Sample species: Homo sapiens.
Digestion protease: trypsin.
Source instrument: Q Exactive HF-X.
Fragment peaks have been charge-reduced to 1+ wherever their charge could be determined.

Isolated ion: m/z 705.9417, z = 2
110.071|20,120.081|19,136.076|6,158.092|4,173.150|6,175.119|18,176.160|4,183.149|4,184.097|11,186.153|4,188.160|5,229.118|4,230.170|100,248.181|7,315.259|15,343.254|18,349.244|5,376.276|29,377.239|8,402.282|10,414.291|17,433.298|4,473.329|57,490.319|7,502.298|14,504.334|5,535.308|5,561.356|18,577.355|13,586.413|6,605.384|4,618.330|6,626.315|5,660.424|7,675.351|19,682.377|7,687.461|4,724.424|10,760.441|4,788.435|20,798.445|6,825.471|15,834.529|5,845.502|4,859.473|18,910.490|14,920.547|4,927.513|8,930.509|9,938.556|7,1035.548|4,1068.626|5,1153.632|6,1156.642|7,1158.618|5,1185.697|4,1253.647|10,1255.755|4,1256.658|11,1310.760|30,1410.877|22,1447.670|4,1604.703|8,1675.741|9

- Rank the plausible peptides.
  (tmt)-IAYFTLPK(tmt)
Match probability: 99%

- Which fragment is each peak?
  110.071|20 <?>,120.081|19 <imm. F>,136.076|6 <imm. Y>,158.092|4 <?>,173.150|6 <?>,175.119|18 <?>,176.160|4 <?>,183.149|4 <?>,184.097|11 <?>,186.153|4 <?>,188.160|5 <?>,229.118|4 <?>,230.170|100 <cleaved tag>,248.181|7 <?>,315.259|15 <a1>,343.254|18 <b1>,349.244|5 <?>,376.276|29 <y1>,377.239|8 <?>,402.282|10 <?>,414.291|17 <b2>,433.298|4 <?>,473.329|57 <y2>,490.319|7 <?>,502.298|14 <?>,504.334|5 <?>,535.308|5 <?>,561.356|18 <?>,577.355|13 <b3>,586.413|6 <y3>,605.384|4 <?>,618.330|6 <?>,626.315|5 <?>,660.424|7 <?>,675.351|19 <?>,682.377|7 <?>,687.461|4 <y4>,724.424|10 <b4>,760.441|4 <?>,788.435|20 <?>,798.445|6 <?>,825.471|15 <b5>,834.529|5 <y5>,845.502|4 <?>,859.473|18 <?>,910.490|14 <?>,920.547|4 <b6-H2O>,927.513|8 <?>,930.509|9 <?>,938.556|7 <b6>,1035.548|4 <?>,1068.626|5 <y7>,1153.632|6 <?>,1156.642|7 <?>,1158.618|5 <?>,1185.697|4 <?>,1253.647|10 <?>,1255.755|4 <?>,1256.658|11 <?>,1310.760|30 <?>,1410.877|22 <prec>,1447.670|4 <?>,1604.703|8 <?>,1675.741|9 <?>